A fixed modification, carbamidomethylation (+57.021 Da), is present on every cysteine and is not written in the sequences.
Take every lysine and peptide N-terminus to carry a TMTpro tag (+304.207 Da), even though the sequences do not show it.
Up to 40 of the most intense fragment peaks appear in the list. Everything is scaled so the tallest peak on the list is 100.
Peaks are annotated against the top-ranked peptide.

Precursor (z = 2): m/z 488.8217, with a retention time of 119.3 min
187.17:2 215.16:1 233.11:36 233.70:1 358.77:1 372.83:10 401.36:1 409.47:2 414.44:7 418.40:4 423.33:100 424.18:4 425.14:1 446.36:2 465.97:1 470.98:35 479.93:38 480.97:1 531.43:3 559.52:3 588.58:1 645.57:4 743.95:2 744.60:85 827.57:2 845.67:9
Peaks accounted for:
y2: 233.11
b1: 418.40
y5: 446.36
precursor-H2O^2: 479.93
b2: 531.43
y6: 559.52
b4: 645.57
b5: 744.60
b6-H2O: 827.57
b6: 845.67
Proposed peptides:
1. LLGGVTI	99%
PTMs: only the fixed ones | Precursor mass error: -0.1 ppm | Share of listed intensity explained: 52% | Bond coverage: 5 of 6 | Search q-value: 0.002 | Neutral mass: 975.629 Da

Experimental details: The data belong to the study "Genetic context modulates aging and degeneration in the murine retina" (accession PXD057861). In terms of species, the sample is from Mus musculus. Experimental condition: material: retina; mixed conditions: nine mouse strains at 4, 12 and 18 months, both sexes, plus pooled carrier channel. Digestion enzyme: trypsin. The measurements used Orbitrap Eclipse as the mass spectrometer and CID for fragmentation. Fragments were measured at unit resolution, so match them within 0.5 m/z.